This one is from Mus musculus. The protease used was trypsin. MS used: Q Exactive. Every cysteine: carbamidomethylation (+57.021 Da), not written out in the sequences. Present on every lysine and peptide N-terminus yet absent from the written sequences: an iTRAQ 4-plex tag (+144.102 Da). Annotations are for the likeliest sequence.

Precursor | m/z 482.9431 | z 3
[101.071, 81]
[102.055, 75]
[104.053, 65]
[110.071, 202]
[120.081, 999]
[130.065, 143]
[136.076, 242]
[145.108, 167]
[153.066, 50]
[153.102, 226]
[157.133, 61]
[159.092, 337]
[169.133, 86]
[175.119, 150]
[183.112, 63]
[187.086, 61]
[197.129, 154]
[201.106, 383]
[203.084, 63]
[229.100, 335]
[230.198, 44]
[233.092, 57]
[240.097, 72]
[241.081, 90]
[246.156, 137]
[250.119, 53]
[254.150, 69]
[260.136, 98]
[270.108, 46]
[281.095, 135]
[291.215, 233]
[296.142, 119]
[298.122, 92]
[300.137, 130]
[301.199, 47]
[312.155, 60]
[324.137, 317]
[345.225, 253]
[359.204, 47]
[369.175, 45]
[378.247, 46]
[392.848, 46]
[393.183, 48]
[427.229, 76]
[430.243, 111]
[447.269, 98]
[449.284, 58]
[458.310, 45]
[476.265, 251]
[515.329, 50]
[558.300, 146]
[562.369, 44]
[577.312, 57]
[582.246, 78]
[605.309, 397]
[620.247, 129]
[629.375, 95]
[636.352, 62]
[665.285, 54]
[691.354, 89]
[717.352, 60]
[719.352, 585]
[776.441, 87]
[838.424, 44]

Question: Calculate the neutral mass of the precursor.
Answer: 1445.807 Da, the result of (m/z minus 1.00728) times 3.

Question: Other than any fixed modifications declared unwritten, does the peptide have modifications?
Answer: Nope.

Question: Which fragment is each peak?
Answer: Q immonium = 101.071, F immonium = 120.081, cleaved tag = 145.108, y1 = 175.119, b1 = 260.136, b2 = 359.204, b3 = 430.243, y4 = 515.329, b4 = 558.300, y5 = 629.375, y6 = 776.441

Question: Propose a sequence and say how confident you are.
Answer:
1) DVAQIFNNILR [0.99]

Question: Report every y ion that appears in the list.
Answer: y1, y4, y5 and y6.

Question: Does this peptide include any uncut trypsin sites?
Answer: None present.

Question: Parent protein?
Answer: Calcium-binding protein 39 (Cab39, Q06138), residues 97 to 107.